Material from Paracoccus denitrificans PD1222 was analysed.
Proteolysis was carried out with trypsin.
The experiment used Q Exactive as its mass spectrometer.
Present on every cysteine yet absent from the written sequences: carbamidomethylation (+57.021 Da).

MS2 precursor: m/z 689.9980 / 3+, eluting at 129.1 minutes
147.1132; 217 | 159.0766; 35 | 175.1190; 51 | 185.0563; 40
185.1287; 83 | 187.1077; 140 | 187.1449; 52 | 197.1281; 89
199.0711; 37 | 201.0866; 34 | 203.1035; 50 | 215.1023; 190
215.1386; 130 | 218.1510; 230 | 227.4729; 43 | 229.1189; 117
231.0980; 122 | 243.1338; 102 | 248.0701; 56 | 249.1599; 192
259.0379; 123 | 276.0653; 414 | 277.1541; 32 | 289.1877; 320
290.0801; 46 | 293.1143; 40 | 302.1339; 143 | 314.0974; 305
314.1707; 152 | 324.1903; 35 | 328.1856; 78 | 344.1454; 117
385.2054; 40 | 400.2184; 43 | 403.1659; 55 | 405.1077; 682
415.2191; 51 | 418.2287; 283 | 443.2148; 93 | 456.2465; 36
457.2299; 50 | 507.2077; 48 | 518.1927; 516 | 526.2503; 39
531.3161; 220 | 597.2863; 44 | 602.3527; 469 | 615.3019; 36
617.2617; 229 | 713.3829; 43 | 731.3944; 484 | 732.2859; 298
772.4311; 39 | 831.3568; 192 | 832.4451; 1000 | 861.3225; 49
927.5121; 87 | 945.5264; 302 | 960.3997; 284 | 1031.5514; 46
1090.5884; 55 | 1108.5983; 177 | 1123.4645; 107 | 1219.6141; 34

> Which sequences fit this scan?
DCEIVDVEYLTEALEAAK
Posterior probability: 0.99

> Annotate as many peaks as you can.
y1 (147.1132), internal AL (185.1287), internal VD-28 (187.1077), internal LT-28 (187.1449), internal LT-18 (197.1281), internal EA (201.0866), internal TE-28 (203.1035), internal VD (215.1023), internal LT (215.1386), y2 (218.1510), internal VE (229.1189), internal TE (231.0980), internal EI (243.1338), a2 (248.0701), internal YL-28 (249.1599), b2 (276.0653), internal YL (277.1541), y3 (289.1877), internal CE (290.0801), internal EY (293.1143), internal TEA (302.1339), internal VDV (314.1707), internal IVD (328.1856), internal DVE (344.1454), y4-18 (400.2184), internal CEI (403.1659), b3 (405.1077), internal LTEA (415.2191), y4 (418.2287), internal VDVE (443.2148), internal EIVD (457.2299), internal DVEY (507.2077), b4 (518.1927), y5 (531.3161), y6 (602.3527), b5 (617.2617), y7-18 (713.3829), y7 (731.3944), b6 (732.2859), b7 (831.3568), y8 (832.4451), y9-18 (927.5121), y9 (945.5264), b8 (960.3997), y10-18 (1090.5884), y10 (1108.5983), b9 (1123.4645), y11-18 (1219.6141)

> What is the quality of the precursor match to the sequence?
The mass error is +0.2 ppm, as the calculated m/z is 689.9979.

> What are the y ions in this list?
y1, y2, y3, y4, y5, y6, y7, y8, y9 and y10.

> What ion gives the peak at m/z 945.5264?
m/z 945.5264 is labelled y9, which refers to the last 9 residues (LTEALEAAK), charge 1+.